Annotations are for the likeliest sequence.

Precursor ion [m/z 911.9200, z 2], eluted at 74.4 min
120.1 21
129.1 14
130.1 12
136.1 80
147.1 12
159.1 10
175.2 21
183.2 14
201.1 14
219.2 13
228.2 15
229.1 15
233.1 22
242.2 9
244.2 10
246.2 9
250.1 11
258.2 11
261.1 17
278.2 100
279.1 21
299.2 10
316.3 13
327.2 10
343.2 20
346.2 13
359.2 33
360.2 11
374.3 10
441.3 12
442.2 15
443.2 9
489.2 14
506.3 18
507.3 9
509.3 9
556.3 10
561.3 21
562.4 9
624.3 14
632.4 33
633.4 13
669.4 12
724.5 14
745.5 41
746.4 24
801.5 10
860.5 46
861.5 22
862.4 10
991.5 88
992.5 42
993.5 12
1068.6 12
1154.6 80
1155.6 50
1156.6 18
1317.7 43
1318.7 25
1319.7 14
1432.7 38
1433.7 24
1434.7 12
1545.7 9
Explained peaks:
y1 175.2
y2 246.2
y3 359.2
y5 561.3
y6 632.4
y7 745.5
y8 860.5
y9 991.5
y10 1154.6
y11 1317.7
y12 1432.7
y13 1545.7
b2 278.2
b4 506.3
b5 669.4
y2-H2O 228.2
b2-NH3 261.1
b3-NH3 374.3
b4-NH3 489.2
a2 250.1
y3 13C 360.2
y5 13C 562.4
y6 13C 633.4
y7 13C 746.4
y8 13C 861.5
y9 13C 992.5
y10 13C 1155.6
y11 13C 1318.7
y12 13C 1433.7
Sequences that fit: {"YNIDYYMDLASDLAR": "almost certain, 99%"}
Modifications: none
Elemental formula: C81H119N19O27S
Backbone bonds with an ion: 12 of 14
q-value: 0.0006
Precursor neutral mass: 1821.825 Da
Stretches of unproven order: Y1-N2, S11-D12

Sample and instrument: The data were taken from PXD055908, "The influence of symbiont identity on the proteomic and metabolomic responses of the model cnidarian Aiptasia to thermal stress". The origin of the sample is Exaiptasia diaphana. Sample details: material: host tissue fraction (symbionts removed). Proteins were subjected to digestion with trypsin. Instrument: Orbitrap Fusion Lumos; fragmentation: HCD. MS2 resolution: low (0.5 m/z tolerance).